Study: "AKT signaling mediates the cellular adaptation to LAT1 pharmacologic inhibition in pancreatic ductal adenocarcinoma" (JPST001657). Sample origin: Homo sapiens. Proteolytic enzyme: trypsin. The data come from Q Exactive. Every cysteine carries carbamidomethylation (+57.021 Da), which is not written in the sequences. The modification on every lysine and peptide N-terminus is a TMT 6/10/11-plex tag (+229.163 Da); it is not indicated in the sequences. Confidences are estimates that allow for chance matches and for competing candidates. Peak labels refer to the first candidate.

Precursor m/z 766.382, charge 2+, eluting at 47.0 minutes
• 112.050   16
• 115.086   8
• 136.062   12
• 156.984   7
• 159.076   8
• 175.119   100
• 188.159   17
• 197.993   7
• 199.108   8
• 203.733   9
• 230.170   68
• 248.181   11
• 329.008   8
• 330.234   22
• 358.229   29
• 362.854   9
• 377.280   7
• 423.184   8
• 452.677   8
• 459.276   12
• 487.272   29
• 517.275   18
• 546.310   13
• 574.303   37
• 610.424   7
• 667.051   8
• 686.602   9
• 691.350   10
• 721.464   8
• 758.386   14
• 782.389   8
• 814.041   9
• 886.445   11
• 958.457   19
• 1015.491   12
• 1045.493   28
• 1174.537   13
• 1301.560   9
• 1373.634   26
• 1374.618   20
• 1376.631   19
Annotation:
y1+: 175.119
y4+: 517.275
y8+: 958.457
y9+: 1045.493
y10+: 1174.537
b1+: 358.229
b2+: 487.272
b3+: 574.303
b5+: 758.386
b6+: 886.445
b7+: 1015.491
a1+: 330.234
a2+: 459.276
a3+: 546.310
cleaved tag: 230.170
Candidates, best first: {"QESPSQENIDR": "99%"}
Modifications: only the fixed ones
Molecular formula: C59[13C]4H103N18[15N]O25
Taxon: Homo sapiens